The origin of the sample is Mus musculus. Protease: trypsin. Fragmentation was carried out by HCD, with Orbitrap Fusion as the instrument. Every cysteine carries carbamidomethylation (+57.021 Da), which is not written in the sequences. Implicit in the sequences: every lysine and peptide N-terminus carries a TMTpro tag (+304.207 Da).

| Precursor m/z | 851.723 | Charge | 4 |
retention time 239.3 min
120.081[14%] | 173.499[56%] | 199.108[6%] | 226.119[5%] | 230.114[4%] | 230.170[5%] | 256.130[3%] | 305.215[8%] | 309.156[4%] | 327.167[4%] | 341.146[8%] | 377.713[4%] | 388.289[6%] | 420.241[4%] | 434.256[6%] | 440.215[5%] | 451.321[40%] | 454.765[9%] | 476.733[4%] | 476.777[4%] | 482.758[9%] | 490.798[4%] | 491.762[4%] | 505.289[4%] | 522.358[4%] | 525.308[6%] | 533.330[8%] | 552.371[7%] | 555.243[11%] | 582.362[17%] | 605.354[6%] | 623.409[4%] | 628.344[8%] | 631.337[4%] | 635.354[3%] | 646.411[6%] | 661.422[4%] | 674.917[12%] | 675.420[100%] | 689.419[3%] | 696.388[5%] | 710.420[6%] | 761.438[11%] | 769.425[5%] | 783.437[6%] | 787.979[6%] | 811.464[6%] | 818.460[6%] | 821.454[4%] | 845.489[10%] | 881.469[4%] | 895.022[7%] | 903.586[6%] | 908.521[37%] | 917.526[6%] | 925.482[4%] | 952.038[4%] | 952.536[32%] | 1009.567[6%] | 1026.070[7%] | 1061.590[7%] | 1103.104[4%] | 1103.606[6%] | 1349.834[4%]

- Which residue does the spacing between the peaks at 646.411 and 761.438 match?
  The residue mass of asparagine (N) with deamidation is 115.027, which matches the gap of 115.027.

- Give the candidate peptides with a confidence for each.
  #1 DLLN[Deamidated]GVKPQDVDFATTATPTQMK - firm, 99%

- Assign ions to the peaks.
  F immonium: 120.081
internal-TP: 199.108
internal-PQ: 226.119
internal-TQ: 230.114
cleaved tag: 305.215
internal-PTQ-H2O: 309.156
internal-PTQ: 327.167
internal-PQD: 341.146
b1: 420.241
internal-PQDV: 440.215
y1: 451.321
y5++: 454.765
y6++: 505.289
b2: 533.330
internal-PQDVD: 555.243
y2: 582.362
b3: 646.411
b7++: 675.420
y3: 710.420
b4: 761.438
b9++: 787.979
y4: 811.464
b5: 818.460
b10++: 845.489
b11++: 895.022
y5: 908.521
b6: 917.526
b12++: 952.536
y6: 1009.567
b13++: 1026.070
b14++: 1061.590
b15-H2O++: 1103.104
b15-NH3++: 1103.606
b7: 1349.834

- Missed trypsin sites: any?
  None.